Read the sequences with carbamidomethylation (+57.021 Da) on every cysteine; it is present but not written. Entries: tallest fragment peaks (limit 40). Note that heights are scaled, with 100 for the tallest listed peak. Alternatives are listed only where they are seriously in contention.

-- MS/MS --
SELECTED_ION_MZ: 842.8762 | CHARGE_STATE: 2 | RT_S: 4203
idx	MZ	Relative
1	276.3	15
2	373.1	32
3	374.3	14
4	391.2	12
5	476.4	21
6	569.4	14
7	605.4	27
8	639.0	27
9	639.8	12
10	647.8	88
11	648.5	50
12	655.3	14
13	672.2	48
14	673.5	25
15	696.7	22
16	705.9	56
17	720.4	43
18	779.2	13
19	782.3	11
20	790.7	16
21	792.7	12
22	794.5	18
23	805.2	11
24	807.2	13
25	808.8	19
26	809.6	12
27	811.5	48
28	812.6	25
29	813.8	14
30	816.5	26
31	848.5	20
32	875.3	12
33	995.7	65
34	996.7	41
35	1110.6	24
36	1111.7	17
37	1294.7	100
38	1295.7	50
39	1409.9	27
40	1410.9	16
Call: QFDPSDFQDETVTR - firm, 99%
Modifications: none
Chemical formula: C72H105N19O28
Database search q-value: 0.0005
Residues whose order the peaks leave open: F2-D3, P4-S5, T11-R14
Fragment ions: 476.4 is y4, 605.4 is y5 +E, 720.4 is y6 +D, 848.5 is y7 +Q, 995.7 is y8 +F, 1110.6 is y9 +D, 1294.7 is y11 +PS, 647.8 is y11^2, 779.2 is y13^2 +FD, 391.2 is b3 +QFD, 639.0 is y11-H2O^2, 373.1 is b3-H2O, 672.2 is b6-H2O, 673.5 is b6-NH3, 276.3 is b2 or y2, 1409.9 is y12 or b12, 996.7 is y8 iso1, 1111.7 is y9 iso1, 1295.7 is y11 iso1

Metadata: Source organism: Gallus gallus. The sample: strain: Lohmann Tradition laying hens; material: egg vitelline membrane; time: 28 days storage; treatment: storage at 4 °C. Protein digestion was performed with trypsin. Mass spectrometer: LTQ Orbitrap Velos. The fragment scans are low resolution (about ±0.5 m/z).